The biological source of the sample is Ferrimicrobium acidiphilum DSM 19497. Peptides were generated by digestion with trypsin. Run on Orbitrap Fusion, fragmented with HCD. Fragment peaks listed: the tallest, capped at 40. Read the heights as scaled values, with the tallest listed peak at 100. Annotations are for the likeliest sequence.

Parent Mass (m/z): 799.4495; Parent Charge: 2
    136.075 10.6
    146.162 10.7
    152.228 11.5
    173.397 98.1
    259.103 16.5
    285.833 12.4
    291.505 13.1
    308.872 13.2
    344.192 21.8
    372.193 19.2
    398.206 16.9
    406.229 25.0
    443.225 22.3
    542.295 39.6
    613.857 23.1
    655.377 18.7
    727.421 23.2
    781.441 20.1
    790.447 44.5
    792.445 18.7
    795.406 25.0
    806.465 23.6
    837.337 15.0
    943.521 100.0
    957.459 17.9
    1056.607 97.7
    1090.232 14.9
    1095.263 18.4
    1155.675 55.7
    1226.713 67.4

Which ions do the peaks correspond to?
mz,ion
406.229,y4
806.465,y8
943.521,y9 +H
1056.607,y10 +I
1155.675,y11 +V
1226.713,y12 +A
613.857,y12^2
727.421,y14^2 +NI
259.103,b3 +GSN
372.193,b4 +I
443.225,b5 +A
542.295,b6 +V
655.377,b7 +I
792.445,b8 +H
344.192,a4
790.447,prec-H2O^2

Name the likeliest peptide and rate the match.
GSNIAVIHSITVTTGK, confident, 99%